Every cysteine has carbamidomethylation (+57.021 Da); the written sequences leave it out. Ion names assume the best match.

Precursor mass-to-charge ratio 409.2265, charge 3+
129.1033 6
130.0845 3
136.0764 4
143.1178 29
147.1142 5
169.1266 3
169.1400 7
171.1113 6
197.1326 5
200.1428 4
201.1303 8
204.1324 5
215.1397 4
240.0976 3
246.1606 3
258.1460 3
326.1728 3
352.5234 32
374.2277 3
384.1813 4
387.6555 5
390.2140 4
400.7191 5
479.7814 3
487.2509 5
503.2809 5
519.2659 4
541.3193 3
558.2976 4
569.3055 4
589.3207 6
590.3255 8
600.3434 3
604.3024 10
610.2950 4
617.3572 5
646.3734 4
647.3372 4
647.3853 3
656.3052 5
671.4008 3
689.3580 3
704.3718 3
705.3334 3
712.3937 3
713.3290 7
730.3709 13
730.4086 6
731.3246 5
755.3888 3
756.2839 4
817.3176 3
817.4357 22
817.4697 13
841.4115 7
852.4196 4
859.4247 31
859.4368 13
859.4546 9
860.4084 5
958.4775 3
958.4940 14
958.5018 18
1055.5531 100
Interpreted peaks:
- y1-H2O+, 129.1033
- y1-NH3+, 130.0845
- a2+, 143.1178
- y1+, 147.1142
- b2+, 171.1113
- y2+, 204.1324
- PVE internal, 326.1728
- y11+++, 390.2140
- y5+, 487.2509
- y10-H2O++, 519.2659
- PVESR internal, 569.3055
- y7+, 730.3709
- y8-H2O+, 841.4115
- y8+, 859.4247
- y9+, 958.4940
- y10+, 1055.5531
Peptide matches:
#1 GLPVESRPGEGK (near certain, 99%)
Calculated monoisotopic mass: 1224.6463 Da
Error: +9.3 ppm
Intensity explained: 45%
Bond coverage: 8 of 11
Species: Strongyloides stercoralis

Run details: Sample organism: Strongyloides stercoralis. Recorded for this sample: material: infective third-stage larvae (iL3); time: 3 days agar plate culture; extract: RapiGest SF in TEAB lysate, tryptic digest. Digestion of the proteins employed trypsin. The mass spectrometer used for acquisition was TripleTOF 5600.